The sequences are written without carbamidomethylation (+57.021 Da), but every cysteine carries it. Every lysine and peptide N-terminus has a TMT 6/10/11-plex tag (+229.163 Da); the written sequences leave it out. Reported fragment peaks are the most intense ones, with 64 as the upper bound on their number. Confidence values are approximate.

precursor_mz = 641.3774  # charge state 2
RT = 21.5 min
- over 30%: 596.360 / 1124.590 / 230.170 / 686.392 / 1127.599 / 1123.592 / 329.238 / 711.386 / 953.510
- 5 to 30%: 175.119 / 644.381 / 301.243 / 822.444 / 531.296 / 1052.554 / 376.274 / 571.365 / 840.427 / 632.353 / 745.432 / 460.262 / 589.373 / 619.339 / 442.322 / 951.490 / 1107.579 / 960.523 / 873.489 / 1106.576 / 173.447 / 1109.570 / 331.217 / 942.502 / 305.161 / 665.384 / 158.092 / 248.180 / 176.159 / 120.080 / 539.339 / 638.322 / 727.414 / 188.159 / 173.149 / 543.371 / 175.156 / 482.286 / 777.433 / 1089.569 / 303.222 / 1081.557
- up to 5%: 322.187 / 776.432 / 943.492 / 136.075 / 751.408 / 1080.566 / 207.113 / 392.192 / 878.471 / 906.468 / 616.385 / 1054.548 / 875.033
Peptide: VLEN(+0.98)GYK
Confidence: 99%
Lower-ranked matches: none
Molecular formula: C53[13C]8H98N10[15N]2O17; Measured neutral mass: 1280.740 Da; Stretches of unproven order: none
Peak identities:
* 136.075 = Imm-Y
* 230.170 = intact tag
* 301.243 = a1
* 329.238 = b1
* 376.274 = y1
* 442.322 = b2
* 539.339 = y2
* 543.371 = a3
* 571.365 = b3
* 596.360 = y3
* 686.392 = b4
* 711.386 = y4
* 840.427 = y5
* 906.468 = b6
* 953.510 = y6

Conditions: The sample is from Arabidopsis thaliana. The sample: material: seedling. For digestion, trypsin was used. Spectra were recorded on Q Exactive using HCD fragmentation.